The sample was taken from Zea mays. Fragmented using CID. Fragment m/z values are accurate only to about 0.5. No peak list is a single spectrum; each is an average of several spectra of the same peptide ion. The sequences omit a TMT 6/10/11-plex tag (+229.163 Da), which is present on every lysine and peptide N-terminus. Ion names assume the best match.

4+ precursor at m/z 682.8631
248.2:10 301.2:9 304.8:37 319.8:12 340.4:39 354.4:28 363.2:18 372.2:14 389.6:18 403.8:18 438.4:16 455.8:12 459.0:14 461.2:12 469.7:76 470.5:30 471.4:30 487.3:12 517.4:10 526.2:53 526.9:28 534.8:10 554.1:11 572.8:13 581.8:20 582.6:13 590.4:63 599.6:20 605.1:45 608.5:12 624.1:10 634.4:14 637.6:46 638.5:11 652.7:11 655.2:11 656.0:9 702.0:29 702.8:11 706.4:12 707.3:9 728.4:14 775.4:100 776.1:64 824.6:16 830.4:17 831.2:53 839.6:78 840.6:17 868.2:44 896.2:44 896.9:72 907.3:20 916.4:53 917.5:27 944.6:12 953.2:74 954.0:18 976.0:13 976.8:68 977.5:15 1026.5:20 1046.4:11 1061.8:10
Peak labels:
- 706.4: y6
- 916.4: y8 +PL
- 702.0: y10++ +EK
- 775.4: y11++ +F
- 839.6: y12++ +Q
- 896.2: y13++ +L
- 953.2: y14++ +N
- 1046.4: y16++ +SV
- 301.2: b1 +A
- 438.4: b2 +H
- 319.8: b4++ +AE
- 363.2: b5++ +S
- 824.6: b6 +V
- 469.7: b7++ +N
- 526.2: b8++ +L
- 590.4: b9++ +Q
- 728.4: b11++ +FE
- 907.3: b12++ +K
- 605.1: b12+++
- 637.6: b13+++ or y9++
- 917.5: y8 13C
Best hit: AHAESVNLQFEKPLDEDTAR
ID confidence: 0.99
Close rivals: nothing close
Mods: only the fixed ones